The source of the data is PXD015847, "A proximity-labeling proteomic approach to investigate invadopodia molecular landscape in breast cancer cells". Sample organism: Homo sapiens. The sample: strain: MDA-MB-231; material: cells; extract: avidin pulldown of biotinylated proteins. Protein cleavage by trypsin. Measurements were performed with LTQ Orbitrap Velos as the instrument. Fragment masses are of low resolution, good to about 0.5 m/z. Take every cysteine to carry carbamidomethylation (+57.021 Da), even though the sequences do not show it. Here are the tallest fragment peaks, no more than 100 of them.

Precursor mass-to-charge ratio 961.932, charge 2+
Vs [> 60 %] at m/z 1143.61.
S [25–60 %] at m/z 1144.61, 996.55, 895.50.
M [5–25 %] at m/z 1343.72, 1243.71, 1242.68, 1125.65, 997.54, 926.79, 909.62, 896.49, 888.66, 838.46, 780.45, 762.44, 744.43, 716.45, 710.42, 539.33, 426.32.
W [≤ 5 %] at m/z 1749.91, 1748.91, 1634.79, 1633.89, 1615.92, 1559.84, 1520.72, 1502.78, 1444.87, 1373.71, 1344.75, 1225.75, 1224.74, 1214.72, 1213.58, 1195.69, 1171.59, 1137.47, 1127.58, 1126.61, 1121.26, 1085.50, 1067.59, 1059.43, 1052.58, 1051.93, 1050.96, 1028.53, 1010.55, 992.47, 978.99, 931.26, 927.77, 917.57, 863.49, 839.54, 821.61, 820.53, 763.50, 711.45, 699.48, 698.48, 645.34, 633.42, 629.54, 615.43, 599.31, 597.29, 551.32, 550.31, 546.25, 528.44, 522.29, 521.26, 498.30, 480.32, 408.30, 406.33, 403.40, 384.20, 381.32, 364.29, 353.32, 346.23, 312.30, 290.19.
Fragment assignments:
290.19 y2 +DR
403.40 y3 +I
550.31 y4 +F
710.42 y5 +C
838.46 y6 +Q
895.50 y7 +G
996.55 y8 +T
1143.61 y9 +F
1242.68 y10 +V
1343.72 y11 +T
1444.87 y12 +T
1559.84 y13 +S[+27.9949]
888.66 y15^2 +SE
780.45 b7
1028.53 b9 +FT
1213.58 b11 +GQ
1373.71 b12 +C
1520.72 b13 +F
1633.89 b14 +I
1748.91 b15 +D
1125.65 y9-18
346.23 b3-18
762.44 b7-18
909.62 b8-18
1010.55 b9-18
1067.59 b10-18
1195.69 b11-18
711.45 y5 isotope
763.50 b7-18 isotope
839.54 y6 isotope
896.49 y7 isotope
997.54 y8 isotope
1144.61 y9 isotope
1214.72 b11 isotope
1243.71 y10 isotope
1344.75 y11 isotope
1634.79 b14 isotope
1749.91 b15 isotope
First choice: FSES[+27.9949]TTVFTGQCFIDR
Match confidence: 0.70
Lower-ranked matches: FSEST[+27.9949]TVFTGQCFIDR, 0.15
The site of the modification is ambiguous.